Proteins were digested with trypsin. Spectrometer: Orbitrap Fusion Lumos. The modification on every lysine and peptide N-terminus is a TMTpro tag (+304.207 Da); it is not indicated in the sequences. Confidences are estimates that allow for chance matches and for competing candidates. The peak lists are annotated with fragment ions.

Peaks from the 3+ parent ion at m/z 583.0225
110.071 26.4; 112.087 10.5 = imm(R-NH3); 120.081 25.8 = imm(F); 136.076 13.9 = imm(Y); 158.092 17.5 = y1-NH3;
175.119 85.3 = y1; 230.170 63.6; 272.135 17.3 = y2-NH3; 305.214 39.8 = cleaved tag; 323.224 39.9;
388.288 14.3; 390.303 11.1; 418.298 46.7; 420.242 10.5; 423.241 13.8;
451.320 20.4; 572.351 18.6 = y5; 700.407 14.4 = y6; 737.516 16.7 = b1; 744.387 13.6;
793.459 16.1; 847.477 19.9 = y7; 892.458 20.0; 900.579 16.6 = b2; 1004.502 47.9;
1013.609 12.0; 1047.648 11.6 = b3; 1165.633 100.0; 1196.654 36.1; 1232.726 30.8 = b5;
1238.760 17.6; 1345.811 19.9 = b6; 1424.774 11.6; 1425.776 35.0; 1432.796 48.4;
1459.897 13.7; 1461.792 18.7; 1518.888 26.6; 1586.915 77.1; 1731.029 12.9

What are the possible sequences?
1) KYFQGLLNR (confidence 0.99)

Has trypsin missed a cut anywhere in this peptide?
1 (after K1).